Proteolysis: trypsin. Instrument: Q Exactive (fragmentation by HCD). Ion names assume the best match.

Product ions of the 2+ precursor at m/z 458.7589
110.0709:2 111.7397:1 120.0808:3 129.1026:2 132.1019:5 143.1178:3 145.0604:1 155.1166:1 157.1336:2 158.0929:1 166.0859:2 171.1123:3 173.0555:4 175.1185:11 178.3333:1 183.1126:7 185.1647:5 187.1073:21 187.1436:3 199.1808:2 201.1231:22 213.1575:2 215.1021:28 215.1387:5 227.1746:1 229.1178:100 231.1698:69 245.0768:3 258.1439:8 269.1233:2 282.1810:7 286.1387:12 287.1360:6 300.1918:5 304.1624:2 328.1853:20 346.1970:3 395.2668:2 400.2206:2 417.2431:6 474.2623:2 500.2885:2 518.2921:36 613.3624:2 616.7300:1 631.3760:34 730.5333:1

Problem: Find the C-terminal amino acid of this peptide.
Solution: Arginine, symbol R.

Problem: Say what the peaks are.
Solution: 145.0604 is a2, 158.0929 is y1-NH3, 173.0555 is b2, 175.1185 is y1, 258.1439 is a3, 286.1387 is b3, 287.1360 is y2-NH3, 304.1624 is y2, 400.2206 is y3-NH3, 417.2431 is y3, 518.2921 is y4, 631.3760 is y5

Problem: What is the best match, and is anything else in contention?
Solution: DGLITLER
Estimated confidence: secure
Also possible: nothing close

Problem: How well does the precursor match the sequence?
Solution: The mass error is +0.8 ppm, as the calculated m/z is 458.7585.

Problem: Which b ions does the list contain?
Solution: b2 and b3.

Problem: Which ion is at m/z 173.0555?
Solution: It is b2 at m/z 173.0555: the first 2 residues (DG), charge 1+.

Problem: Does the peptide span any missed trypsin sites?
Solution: Count: 0.